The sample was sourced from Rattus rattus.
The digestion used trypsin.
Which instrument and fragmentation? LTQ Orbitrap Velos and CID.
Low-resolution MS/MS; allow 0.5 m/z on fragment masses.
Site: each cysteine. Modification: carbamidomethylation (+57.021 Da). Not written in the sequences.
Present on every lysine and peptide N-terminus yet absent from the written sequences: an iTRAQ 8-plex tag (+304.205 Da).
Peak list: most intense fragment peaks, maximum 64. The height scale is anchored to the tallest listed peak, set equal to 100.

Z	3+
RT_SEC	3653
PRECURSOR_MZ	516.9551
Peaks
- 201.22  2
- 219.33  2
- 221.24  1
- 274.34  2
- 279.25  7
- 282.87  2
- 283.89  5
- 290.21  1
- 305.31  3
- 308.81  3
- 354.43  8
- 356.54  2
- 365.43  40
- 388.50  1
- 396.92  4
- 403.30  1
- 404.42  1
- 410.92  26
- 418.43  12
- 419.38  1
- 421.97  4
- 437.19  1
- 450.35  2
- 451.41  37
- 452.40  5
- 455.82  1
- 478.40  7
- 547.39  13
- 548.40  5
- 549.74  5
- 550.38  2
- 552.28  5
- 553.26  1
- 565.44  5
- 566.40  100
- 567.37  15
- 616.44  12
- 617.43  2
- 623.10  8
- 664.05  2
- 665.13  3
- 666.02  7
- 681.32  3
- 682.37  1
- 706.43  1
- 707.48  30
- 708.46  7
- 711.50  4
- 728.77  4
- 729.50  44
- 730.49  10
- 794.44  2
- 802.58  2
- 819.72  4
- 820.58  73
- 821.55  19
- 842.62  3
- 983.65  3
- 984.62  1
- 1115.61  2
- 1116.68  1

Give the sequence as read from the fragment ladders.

The precursor, m/z 516.9551 with charge state 3+, has neutral mass 1547.843 Da.

y series read C-terminus first; origin at water plus a proton (19.018):
y1 451.41: +432.39 = K(+304.21)
y2 566.40: +114.99 = D
y3 729.50: +163.10 = Y
y4 842.62: +113.12 = L/I
Subtracting the last y ion from MH+: 706.23 = an unresolved gap

b ions, from the N-terminus, starting at a proton (1.007):
b1 418.43: +417.42 = L/I with the terminal +304.21
b2 547.39: +128.96 = E
b3 707.48: +160.09 = C(+57.02)
b4 820.58: +113.10 = L/I
b5 983.65: +163.07 = Y
Last b -> MH+ - H2O (whole peptide): 547.19 = a gap (could be D + K(+304.21), in either order)

The matched sequence, LECLYDK, has a theoretical mass of 1547.848 Da. The masses do not tell L from I, so that choice is not read from the ladders.

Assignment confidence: very high, 99%
Assignments:
* 451.41 = y1 +K
* 566.40 = y2 +D
* 283.89 = y2++
* 729.50 = y3 +Y
* 365.43 = y3++
* 842.62 = y4 +L
* 421.97 = y4++
* 418.43 = b1 +L
* 547.39 = b2 +E
* 707.48 = b3 +C
* 820.58 = b4 +L
* 410.92 = b4++
* 983.65 = b5 +Y
* 711.50 = y3-H2O
* 419.38 = b1 13C
* 452.40 = y1 13C
* 567.37 = y2 13C
* 708.46 = b3 13C
* 730.49 = y3 13C
* 821.55 = b4 13C